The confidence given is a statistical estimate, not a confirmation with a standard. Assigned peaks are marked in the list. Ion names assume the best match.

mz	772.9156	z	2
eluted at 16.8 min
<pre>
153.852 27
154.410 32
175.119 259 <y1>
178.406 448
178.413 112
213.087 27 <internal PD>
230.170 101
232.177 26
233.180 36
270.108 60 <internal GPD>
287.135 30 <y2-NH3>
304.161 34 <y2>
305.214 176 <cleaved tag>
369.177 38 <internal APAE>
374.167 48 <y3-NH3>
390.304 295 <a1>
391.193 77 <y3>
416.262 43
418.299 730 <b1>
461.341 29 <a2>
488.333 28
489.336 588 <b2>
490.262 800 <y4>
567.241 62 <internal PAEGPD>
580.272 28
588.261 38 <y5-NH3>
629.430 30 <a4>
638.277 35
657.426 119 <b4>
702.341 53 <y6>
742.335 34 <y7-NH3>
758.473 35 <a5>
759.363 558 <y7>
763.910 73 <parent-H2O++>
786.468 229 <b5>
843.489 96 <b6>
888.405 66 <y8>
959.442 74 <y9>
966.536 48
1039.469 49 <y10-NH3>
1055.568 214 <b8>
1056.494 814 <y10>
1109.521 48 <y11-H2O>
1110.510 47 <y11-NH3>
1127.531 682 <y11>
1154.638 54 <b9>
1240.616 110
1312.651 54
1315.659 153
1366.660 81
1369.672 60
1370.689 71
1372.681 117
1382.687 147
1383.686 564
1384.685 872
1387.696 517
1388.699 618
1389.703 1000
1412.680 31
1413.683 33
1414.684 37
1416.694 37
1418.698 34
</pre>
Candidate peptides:
- [+304.2071]-IAPAEGPDVSER (confidence 99%)
PTMs: a TMTpro tag on the N-terminus
Formula: C60[13C]7H110N16[15N]2O23
Calculated monoisotopic mass: 1543.8167 Da
Error: -0.0 ppm
Explained intensity: 54%
Bonds covered: 10 of 11
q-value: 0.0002
Precursor neutral mass: 1543.817 Da

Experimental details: Sample species: Homo sapiens. Experimental condition: strain: HCT116; material: cell lysate; extract: soluble fraction after 48-58 °C heat gradient; multiplexed treatments: water control, O-acetyl-ADP-ribose, ADP-ribose, nicotinamide, NAD, AMP (1 mM each). Protease used: trypsin. MS instrument: Orbitrap Fusion Lumos | fragmentation: HCD.